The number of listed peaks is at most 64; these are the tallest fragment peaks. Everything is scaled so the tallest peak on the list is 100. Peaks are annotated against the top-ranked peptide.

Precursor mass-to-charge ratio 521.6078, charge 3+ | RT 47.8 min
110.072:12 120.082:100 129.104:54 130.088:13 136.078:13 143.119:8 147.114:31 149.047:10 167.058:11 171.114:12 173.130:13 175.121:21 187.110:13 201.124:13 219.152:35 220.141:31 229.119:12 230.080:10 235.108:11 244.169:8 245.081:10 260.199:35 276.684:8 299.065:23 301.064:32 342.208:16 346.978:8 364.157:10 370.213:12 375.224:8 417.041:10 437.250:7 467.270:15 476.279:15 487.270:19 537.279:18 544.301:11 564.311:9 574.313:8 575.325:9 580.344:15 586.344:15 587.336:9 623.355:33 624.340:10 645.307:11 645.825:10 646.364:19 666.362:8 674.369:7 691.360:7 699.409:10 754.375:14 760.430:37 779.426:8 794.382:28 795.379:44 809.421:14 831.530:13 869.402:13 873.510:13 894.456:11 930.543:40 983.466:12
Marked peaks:
* 147.114 = y1
* 260.199 = y2
* 375.224 = y3
* 476.279 = y4
* 623.355 = y5
* 754.375 = y6
* 869.402 = y7
* 983.466 = y8
* 645.825 = y11 2+
* 370.213 = b4
* 467.270 = b5
* 580.344 = b6
* 809.421 = b8
* 129.104 = y1-H2O
* 130.088 = y1-NH3
* 120.082 = immonium F
Ranking:
1. SGKPPINDMFTDLK	0.99
Modified residues: none; Chemical formula: C69H111N17O22S; Explained intensity: 35%; Backbone bonds with an ion: 11 of 13; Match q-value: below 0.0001; Source protein: Utrophin (UTRN, P46939); Protein positions: 48-61; Protein's organism: Homo sapiens; Measured neutral mass: 1561.802 Da; Residues whose order the peaks leave open: S1-K3

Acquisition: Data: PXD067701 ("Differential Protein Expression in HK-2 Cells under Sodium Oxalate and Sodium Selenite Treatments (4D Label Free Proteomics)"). The sample derives from Homo sapiens. Conditions of this sample: strain: HK-2; material: cells. The protease used was trypsin. Run on Q Exactive, fragmented with HCD.